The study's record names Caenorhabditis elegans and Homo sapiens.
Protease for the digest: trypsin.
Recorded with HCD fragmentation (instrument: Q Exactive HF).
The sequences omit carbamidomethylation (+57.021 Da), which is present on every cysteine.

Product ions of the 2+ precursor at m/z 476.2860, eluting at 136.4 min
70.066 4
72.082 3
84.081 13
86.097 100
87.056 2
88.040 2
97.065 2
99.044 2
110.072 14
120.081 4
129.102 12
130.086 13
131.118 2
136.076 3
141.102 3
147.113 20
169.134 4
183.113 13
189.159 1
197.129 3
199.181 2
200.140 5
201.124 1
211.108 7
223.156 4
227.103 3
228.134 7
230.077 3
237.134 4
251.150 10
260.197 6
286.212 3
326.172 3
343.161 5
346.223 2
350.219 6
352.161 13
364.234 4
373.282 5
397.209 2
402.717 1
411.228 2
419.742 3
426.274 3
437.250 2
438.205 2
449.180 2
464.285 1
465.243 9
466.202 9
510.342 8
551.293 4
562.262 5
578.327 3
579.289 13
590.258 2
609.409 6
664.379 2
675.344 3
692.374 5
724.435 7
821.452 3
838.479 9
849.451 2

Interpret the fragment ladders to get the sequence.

Precursor record: m/z 476.2860 | charge 2+ | neutral mass 950.557 Da.

y ladder, read from the C-terminal end, beginning with water plus a proton (19.018):
y1 147.113: +128.095 = K
y2 260.197: +113.084 = L/I
y3 373.282: +113.085 = L/I
y4 510.342: +137.060 = H
y5 609.409: +99.067 = V
y6 724.435: +115.026 = D
y7 838.479: +114.044 = N
What is left from the last y ion to MH+: 113.09 = L/I

From a start of one proton (1.007), the b ions read from the N-terminal end:
b2 228.134: +227.127 = maybe A + R, or L/I + N, or Q + V; order not shown
b3 343.161: +115.027 = D
b5 579.289: +236.128 = maybe H + V; order not shown
b6 692.374: +113.085 = L/I
From the final b ion to the full peptide (MH+, water subtracted): 241.18 = maybe K + L/I; order not shown

So the match is LNDVHLIK, and its mass works out to 950.555 Da. Caveat: nothing in these steps tells L from I.

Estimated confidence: 0.99
Marked peaks: 72.082 (immonium V), 84.081 (immonium K-NH3), 86.097 (immonium L/I), 87.056 (immonium N), 88.040 (immonium D), 110.072 (immonium H), 129.102 (y1-H2O), 130.086 (y1-NH3), 147.113 (y1), 200.140 (a2), 211.108 (b2-NH3), 223.156 (internal-HL-CO), 228.134 (b2), 230.077 (internal-ND), 237.134 (internal-VH), 251.150 (internal-HL), 260.197 (y2), 343.161 (b3), 350.219 (internal-VHL), 352.161 (internal-DVH), 364.234 (internal-HLI), 373.282 (y3), 411.228 (y7-NH3(2+)), 419.742 (y7(2+)), 465.243 (internal-DVHL), 466.202 (internal-NDVH), 510.342 (y4), 551.293 (a5), 562.262 (b5-NH3), 579.289 (b5), 609.409 (y5), 664.379 (a6), 675.344 (b6-NH3), 692.374 (b6), 724.435 (y6), 821.452 (y7-NH3), 838.479 (y7)